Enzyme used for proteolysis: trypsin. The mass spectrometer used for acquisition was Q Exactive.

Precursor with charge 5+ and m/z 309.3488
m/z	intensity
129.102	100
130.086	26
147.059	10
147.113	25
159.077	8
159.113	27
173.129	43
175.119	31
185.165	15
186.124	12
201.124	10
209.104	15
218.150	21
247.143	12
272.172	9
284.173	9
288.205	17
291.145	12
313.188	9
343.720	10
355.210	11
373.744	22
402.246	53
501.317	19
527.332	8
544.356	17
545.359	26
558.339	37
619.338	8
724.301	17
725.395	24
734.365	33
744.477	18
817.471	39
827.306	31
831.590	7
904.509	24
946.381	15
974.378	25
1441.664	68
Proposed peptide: TGEERHDCFLAHK (90%)
Modifications: none
Molecular formula: C65H99N21O21S
Calculated monoisotopic mass: 1541.7045 Da
Error: +2.0 ppm
Bonds covered: 5 of 12
Measured neutral mass: 1541.708 Da
Matched peaks: y1-H2O (129.102); y1-NH3 (130.086); y1 (147.113); b2 (159.077); y2 (284.173); y3 (355.210); y12 (1441.664)